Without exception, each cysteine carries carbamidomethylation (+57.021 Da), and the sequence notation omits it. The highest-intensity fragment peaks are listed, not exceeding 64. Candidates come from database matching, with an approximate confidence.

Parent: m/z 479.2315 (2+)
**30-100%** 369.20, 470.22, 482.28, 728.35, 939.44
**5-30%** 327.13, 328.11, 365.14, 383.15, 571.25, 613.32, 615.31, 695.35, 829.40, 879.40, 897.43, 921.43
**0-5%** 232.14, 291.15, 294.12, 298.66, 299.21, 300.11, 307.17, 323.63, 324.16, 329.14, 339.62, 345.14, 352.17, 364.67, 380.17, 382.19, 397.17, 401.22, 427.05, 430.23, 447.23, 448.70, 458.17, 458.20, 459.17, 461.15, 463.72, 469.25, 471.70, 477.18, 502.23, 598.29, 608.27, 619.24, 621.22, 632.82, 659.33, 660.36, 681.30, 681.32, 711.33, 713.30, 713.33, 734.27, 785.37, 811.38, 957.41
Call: QTDMLHGR, 99%
Molecular formula: C38H64N14O13S
Monoisotopic mass: 956.4498 Da
Bond coverage: 6 of 7
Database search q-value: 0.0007
Source protein: Phenylalanine-4-hydroxylase (phhA, Q9A7V7)
Position in protein: 42-49
Neutral mass: 956.448 Da
Assigned peaks:
470.22  precursor-18^2
369.20  y3
728.35  y6
482.28  y4
613.32  y5
328.11  b3-17
829.40  y7
327.13  b3-18
571.25  b5-18
352.17  y3-17
811.38  y7-18
711.33  y6-17
345.14  b3
364.67  y6^2
307.17  y5^2
232.14  y2
458.17  b4-18
382.19  internal MLH

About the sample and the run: The sample comes from Caulobacter vibrioides NA1000. The sample: strain: NA1000; medium: PYE. Digestion was done with trypsin. Recorded on timsTOF Pro.